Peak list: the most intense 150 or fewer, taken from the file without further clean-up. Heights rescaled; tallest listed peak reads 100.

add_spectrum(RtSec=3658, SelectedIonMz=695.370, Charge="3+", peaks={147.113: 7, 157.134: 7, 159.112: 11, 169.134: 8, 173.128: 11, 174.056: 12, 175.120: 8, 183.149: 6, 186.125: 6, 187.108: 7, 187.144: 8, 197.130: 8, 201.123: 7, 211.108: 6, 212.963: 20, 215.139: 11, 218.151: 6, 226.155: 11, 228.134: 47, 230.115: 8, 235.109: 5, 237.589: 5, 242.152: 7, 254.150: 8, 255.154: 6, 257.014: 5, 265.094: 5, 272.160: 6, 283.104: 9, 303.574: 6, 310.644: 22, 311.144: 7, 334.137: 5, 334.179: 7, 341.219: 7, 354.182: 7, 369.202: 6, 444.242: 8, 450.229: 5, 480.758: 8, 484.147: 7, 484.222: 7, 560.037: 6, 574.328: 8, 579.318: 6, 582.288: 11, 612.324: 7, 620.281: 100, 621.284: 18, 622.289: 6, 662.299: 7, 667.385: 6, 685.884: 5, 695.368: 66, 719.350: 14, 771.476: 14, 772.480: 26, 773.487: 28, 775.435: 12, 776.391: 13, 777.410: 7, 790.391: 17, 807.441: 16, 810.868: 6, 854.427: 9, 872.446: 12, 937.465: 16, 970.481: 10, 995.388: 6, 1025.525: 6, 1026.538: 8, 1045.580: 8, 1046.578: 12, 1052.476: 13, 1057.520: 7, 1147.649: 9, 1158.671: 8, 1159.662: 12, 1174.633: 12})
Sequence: LNLPKPQQIDFAVP[Oxidation]ANM[Oxidation]R
ID confidence: tentative, 40%
Next best: something unlisted (tentative, 60%)
Peak annotations:
175.120,y1
211.108,b2-NH3
228.134,b2
310.644,y5^2+
311.144,y5^2+ isotope
334.137,internal DFA
341.219,b3
574.328,b10^2+
582.288,internal PQQID
620.281,y5
621.284,y5 isotope
622.289,y5 2nd isotope
695.368,precursor^3+
719.350,y6
790.391,y7
872.446,y15^2+
937.465,y8
1052.476,y9
1147.649,b10

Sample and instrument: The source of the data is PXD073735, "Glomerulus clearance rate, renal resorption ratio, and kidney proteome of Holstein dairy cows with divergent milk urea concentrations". The sample is from Bos taurus. Experimental condition: strain: German Holstein; material: kidney cortex and medulla; medium: total mixed ration, 15% crude protein. Proteolysis was carried out with trypsin. The spectra were recorded on Q Exactive HF.